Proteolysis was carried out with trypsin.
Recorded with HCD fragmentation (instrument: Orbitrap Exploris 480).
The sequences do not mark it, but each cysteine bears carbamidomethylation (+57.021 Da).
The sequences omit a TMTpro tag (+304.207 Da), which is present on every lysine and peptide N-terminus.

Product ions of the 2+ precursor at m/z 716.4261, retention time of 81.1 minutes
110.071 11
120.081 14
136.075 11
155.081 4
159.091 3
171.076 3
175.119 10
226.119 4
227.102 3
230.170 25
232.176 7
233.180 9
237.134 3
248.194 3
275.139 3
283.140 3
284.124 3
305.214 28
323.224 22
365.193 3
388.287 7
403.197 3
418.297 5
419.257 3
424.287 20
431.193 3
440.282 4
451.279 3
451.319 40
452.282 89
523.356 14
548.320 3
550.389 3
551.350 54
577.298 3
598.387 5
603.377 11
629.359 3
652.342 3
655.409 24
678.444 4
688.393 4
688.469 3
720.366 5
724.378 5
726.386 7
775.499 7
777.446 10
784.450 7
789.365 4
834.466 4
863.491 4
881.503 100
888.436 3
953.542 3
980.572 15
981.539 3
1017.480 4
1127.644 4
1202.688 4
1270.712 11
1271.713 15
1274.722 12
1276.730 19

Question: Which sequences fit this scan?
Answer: FVPEGFK
P(correct): 99%

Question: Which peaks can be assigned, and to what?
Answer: 451.319 -> y1; 598.387 -> y2; 655.409 -> y3; 784.450 -> y4; 881.503 -> y5; 980.572 -> y6; 452.282 -> b1; 551.350 -> b2; 777.446 -> b4; 834.466 -> b5; 981.539 -> b6; 863.491 -> y5-H2O; 424.287 -> a1; 523.356 -> a2; 953.542 -> a6; 227.102 -> int PE; 284.124 -> int PEG; 431.193 -> int PEGF; 120.081 -> immonium F; 305.214 -> tag ion